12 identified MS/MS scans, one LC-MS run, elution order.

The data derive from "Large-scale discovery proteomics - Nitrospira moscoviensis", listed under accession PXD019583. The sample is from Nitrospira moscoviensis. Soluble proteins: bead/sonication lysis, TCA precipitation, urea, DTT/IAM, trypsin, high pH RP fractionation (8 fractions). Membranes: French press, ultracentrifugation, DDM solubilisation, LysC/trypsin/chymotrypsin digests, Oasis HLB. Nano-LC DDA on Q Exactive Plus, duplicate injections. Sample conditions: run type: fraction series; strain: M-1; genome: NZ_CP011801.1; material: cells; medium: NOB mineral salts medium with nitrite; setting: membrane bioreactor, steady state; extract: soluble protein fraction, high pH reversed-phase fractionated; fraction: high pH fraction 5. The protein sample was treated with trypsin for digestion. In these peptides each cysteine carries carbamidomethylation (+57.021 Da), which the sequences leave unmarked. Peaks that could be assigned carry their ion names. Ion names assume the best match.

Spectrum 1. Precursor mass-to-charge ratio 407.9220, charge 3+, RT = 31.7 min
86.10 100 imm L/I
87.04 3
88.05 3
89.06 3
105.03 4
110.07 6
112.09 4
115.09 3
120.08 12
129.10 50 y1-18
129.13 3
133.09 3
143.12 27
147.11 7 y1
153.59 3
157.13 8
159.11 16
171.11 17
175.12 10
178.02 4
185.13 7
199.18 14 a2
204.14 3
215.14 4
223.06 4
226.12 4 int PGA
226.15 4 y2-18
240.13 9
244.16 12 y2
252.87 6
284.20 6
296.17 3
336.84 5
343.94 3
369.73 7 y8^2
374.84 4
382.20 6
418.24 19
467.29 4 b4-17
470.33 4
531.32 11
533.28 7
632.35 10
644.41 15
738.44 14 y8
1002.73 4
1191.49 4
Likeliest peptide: IIEKPGAGVLPK
Certainty: 0.90
Theoretical neutral mass: 1220.7493 Da | Taxon: Nitrospira moscoviensis

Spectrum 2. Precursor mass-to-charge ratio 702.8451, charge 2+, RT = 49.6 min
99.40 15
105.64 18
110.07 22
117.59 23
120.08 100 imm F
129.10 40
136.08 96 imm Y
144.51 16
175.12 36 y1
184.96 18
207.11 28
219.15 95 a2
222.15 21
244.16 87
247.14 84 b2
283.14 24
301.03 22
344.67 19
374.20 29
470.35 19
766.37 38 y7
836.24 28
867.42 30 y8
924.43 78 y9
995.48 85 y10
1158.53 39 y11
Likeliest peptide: VFYAGTNGSGLYR
Certainty: 0.90
Theoretical neutral mass: 1403.6834 Da | Taxon: Nitrospira moscoviensis

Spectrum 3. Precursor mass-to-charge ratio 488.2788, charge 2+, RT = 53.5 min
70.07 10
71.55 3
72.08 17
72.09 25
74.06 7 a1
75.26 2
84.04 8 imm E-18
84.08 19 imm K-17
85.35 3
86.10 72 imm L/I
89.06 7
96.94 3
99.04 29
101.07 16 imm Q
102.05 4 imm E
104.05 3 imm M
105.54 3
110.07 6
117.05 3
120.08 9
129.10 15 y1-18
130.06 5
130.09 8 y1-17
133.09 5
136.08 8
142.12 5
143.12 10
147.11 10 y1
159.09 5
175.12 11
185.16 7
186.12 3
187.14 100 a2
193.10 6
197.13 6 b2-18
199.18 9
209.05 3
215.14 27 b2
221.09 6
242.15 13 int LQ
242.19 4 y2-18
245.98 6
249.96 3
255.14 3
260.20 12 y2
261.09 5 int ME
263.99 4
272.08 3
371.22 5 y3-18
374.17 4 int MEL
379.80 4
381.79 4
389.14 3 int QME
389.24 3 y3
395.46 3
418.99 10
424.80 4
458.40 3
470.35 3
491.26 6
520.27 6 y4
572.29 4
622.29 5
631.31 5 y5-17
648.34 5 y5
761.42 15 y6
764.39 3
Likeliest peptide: TLLQMELK
Certainty: 0.99
Theoretical neutral mass: 974.5471 Da | Taxon: Nitrospira moscoviensis

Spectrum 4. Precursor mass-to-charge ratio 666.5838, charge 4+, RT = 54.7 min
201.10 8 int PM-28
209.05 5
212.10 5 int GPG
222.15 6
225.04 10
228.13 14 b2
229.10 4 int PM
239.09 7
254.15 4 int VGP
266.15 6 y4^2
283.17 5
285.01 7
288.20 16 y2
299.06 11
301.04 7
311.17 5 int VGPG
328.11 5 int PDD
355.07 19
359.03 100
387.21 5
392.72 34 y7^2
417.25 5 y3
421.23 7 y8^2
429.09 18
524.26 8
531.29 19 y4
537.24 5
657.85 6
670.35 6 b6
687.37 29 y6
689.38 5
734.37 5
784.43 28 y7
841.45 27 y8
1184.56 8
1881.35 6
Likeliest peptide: VQQGKEPDDWKPMPSVGPGVNEIR
Certainty: 0.90
Theoretical neutral mass: 2662.3173 Da | Taxon: Nitrospira moscoviensis

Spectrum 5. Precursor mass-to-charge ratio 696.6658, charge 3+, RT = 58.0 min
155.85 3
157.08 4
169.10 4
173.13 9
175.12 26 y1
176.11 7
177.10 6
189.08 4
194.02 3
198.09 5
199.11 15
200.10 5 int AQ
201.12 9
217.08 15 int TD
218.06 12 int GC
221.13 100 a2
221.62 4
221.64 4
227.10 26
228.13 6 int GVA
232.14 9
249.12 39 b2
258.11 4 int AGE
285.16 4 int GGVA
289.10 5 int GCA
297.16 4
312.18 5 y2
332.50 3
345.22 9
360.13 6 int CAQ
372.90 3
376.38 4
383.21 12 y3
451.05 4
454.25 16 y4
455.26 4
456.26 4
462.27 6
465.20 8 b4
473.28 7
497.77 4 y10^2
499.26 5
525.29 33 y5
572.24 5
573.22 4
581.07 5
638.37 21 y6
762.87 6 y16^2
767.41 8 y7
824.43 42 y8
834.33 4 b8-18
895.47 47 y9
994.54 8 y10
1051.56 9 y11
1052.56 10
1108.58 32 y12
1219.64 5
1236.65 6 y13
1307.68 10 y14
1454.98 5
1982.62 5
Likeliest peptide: TFTDVGCAQGGVAGEIAAAHR
Certainty: 0.99
Theoretical neutral mass: 2086.9854 Da | Taxon: Nitrospira moscoviensis

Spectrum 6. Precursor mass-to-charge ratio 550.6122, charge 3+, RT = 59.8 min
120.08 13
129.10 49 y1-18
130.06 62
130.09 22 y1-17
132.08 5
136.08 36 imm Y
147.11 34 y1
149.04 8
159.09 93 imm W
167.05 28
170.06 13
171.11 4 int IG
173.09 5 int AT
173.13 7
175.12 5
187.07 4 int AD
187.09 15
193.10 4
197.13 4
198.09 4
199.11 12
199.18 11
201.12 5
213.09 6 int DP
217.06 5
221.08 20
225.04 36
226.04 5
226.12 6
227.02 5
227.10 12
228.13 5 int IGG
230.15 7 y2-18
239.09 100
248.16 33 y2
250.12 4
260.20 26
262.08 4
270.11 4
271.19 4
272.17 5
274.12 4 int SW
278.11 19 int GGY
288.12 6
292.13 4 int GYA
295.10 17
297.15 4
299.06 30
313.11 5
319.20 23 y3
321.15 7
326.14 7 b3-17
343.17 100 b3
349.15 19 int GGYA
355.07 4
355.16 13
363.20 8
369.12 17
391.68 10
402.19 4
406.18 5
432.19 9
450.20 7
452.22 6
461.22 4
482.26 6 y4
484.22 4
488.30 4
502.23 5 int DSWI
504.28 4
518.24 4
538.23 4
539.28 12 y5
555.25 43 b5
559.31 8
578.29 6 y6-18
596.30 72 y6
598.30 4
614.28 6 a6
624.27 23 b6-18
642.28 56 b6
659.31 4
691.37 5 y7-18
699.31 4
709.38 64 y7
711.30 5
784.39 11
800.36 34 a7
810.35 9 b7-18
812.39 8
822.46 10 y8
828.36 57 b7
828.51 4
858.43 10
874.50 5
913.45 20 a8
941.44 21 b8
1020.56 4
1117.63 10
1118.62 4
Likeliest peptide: RADPDSWIIGGYATK
Certainty: 0.99
Theoretical neutral mass: 1648.8209 Da | Taxon: Nitrospira moscoviensis

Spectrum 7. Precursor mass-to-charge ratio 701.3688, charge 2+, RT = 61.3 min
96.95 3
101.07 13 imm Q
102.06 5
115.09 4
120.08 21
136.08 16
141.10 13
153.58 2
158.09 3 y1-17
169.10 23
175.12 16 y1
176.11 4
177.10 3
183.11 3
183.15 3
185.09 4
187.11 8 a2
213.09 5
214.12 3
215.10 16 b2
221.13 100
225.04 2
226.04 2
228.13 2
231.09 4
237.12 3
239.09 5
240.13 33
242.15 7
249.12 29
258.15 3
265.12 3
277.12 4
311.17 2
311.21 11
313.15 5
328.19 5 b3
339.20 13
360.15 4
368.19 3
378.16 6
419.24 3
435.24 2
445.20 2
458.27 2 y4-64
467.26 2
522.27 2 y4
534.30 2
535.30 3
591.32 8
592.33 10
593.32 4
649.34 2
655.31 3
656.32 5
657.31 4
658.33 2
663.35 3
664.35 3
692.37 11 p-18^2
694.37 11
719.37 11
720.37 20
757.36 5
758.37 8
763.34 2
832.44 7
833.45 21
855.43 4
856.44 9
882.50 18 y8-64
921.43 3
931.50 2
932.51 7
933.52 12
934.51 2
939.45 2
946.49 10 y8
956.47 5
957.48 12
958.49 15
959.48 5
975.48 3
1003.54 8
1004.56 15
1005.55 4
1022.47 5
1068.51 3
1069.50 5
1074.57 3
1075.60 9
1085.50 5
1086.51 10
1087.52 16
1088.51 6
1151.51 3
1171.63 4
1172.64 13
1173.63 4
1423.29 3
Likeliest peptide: DVLQPIVDTM(ox)VR
Certainty: 0.85
Theoretical neutral mass: 1400.7334 Da | Taxon: Nitrospira moscoviensis

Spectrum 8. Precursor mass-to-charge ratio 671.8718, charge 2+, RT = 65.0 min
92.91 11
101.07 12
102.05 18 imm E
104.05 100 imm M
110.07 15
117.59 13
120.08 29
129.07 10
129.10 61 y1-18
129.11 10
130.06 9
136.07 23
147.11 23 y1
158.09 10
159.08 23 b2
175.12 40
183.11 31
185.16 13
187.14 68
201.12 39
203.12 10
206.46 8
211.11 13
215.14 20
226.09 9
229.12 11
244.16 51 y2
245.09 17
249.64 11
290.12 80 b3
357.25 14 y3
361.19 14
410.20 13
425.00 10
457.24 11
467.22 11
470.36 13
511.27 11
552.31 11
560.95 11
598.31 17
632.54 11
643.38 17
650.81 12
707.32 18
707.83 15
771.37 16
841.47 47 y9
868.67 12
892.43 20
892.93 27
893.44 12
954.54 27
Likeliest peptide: TGMVLGLEGGALPK
Certainty: 0.90
Theoretical neutral mass: 1341.7326 Da | Taxon: Nitrospira moscoviensis

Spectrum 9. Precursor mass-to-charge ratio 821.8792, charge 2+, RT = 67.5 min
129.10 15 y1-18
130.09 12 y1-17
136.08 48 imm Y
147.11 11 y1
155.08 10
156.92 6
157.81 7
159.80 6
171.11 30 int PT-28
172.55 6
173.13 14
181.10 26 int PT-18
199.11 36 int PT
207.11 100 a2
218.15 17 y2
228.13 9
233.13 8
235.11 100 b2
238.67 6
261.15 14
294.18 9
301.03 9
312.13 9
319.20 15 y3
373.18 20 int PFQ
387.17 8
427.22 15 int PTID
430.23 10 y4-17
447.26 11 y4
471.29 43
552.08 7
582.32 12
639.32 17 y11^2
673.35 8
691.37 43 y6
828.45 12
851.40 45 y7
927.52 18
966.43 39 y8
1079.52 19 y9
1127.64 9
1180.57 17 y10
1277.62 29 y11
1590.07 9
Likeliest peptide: AYMPTIDCPFQTAK
Certainty: 0.99
Theoretical neutral mass: 1641.7531 Da | Taxon: Nitrospira moscoviensis

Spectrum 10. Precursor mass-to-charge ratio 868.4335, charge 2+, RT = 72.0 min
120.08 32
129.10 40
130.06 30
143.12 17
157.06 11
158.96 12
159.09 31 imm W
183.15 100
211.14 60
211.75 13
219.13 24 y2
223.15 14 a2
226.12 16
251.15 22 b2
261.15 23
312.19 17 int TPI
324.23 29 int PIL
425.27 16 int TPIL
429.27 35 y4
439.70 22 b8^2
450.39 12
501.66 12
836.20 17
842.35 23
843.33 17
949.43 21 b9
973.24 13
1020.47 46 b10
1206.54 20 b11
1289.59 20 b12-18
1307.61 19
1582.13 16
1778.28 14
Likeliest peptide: HLSQGPEEAAWTPILS
Certainty: 0.90
Theoretical neutral mass: 1734.8577 Da | Taxon: Nitrospira moscoviensis

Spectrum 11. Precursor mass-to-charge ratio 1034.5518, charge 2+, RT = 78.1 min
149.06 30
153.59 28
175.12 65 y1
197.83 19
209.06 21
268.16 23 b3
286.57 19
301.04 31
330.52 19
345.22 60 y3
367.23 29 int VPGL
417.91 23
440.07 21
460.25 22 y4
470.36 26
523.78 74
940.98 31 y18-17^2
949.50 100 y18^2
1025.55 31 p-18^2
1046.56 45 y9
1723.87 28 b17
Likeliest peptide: AVPGLVEALGDSTLREDVAR
Certainty: 0.90
Theoretical neutral mass: 2067.0960 Da | Taxon: Nitrospira moscoviensis

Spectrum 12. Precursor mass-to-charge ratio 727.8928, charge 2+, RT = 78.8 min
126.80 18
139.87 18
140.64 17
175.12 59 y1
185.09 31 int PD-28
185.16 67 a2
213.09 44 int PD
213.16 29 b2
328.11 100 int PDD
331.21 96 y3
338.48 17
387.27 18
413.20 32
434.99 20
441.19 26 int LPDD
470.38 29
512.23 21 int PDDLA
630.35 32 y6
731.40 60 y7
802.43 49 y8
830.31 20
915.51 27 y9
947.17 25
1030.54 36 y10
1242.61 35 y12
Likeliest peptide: VLPDDLATLADGVR
Certainty: 0.99
Theoretical neutral mass: 1453.7777 Da | Taxon: Nitrospira moscoviensis